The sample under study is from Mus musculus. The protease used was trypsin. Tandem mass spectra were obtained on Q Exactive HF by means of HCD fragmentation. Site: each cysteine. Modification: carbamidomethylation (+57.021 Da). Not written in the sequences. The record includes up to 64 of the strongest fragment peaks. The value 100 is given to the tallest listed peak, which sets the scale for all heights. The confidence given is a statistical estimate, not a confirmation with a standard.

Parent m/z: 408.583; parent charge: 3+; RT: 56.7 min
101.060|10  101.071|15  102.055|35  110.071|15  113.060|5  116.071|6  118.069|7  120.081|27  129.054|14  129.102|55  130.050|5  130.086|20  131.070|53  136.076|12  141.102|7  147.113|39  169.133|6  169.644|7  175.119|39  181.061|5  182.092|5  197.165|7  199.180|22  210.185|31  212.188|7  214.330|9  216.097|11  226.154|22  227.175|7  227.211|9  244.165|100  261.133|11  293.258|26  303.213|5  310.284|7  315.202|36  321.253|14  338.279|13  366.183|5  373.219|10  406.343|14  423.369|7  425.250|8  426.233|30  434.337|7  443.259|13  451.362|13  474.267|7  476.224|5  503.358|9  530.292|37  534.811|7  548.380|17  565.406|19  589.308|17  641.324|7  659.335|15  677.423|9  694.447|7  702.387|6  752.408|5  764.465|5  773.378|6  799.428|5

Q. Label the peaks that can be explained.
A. y1 +K (147.113), y2 +P (244.165), y5^2 +KKE (315.202), b2 +KP (226.154), b4 +AQ (425.250), y1-H2O (129.102), y1-NH3 (130.086), imm. Q (101.071), imm. E (102.055)

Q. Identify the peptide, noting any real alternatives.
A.
#1 KPAQAVKKEPK, highly likely, 90%

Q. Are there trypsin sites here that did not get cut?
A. After K7 and K8; 2 in total.

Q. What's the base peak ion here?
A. The ion at m/z 244.165 is y2, corresponding to the last 2 residues (PK), charge 1+.